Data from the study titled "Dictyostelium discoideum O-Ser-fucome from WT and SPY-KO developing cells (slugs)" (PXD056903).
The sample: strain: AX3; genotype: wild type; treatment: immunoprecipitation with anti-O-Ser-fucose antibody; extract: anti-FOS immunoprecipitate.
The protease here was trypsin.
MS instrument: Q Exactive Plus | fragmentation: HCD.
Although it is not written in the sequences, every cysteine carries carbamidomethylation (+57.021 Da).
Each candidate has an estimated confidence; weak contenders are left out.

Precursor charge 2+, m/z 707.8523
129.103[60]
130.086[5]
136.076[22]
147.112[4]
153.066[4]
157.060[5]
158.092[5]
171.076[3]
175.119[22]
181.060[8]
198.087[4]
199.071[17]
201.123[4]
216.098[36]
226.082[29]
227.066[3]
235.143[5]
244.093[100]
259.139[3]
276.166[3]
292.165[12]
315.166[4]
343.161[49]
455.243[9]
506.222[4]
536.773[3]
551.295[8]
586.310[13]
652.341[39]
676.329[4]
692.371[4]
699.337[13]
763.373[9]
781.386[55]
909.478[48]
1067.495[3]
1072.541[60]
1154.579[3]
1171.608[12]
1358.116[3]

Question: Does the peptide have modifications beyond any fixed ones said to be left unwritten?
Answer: No reportable modification.

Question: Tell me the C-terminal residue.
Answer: R, that is, arginine.

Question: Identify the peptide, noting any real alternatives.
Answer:
* NEVYKETQFTR [confident, 99%]

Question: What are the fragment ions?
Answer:
175.119,y1
276.166,y2
551.295,y4
652.341,y5
781.386,y6
909.478,y7
455.243,y7 2+
1072.541,y8
536.773,y8 2+
1171.608,y9
586.310,y9 2+
244.093,b2
343.161,b3
506.222,b4
158.092,y1-NH3
259.139,y2-NH3
1154.579,y9-NH3
226.082,b2-H2O
227.066,b2-NH3
216.098,a2
315.166,a3
699.337,p-NH3 2+
292.165,internal-YK
136.076,Y immonium

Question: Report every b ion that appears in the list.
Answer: b2, b3 and b4.

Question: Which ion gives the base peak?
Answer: Ion b2 is the peak at m/z 244.093: the first 2 residues (NE), charge 1+.

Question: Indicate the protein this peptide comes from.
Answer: RCR-type E3 ubiquitin transferase (DDB_G0284853, Q54P29), residues 697 to 707.